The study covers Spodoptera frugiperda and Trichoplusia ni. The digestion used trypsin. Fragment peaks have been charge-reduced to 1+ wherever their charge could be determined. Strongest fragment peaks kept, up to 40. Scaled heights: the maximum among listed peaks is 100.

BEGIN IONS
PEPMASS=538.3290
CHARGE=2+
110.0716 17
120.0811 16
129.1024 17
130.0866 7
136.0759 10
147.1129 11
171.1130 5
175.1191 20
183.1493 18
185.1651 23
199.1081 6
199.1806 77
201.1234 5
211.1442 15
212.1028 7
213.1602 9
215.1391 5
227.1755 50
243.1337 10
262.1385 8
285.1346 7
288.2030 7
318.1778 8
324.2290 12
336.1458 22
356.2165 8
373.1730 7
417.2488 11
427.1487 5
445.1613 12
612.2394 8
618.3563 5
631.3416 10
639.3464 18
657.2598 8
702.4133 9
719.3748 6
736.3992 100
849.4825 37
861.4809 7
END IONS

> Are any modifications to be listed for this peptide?
No, nothing to report.

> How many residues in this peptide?
9 residues in total.

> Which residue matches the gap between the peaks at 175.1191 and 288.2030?
They sit 113.0839 apart, and that matches leucine or isoleucine (L/I) (residue mass 113.0841).

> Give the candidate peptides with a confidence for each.
IILPTYSIR (99%)

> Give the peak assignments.
mz,ion
136.0759,immonium Y
171.1130,PT-CO internal
175.1191,y1
183.1493,LP-CO internal
199.1081,PT internal
199.1806,a2
201.1234,SI internal
211.1442,LP internal
227.1755,b2
288.2030,y2
324.2290,ILP internal
639.3464,y5
719.3748,y6-NH3
736.3992,y6
849.4825,y7

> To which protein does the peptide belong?
RNA polymerase I-specific transcription initiation factor RRN3 isoform X1 (LOC118267322, A0A9R0D1P6, Spodoptera frugiperda), residues 283 to 291 (other genes whose proteins hold it: 1).

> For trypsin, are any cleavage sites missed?
None were missed.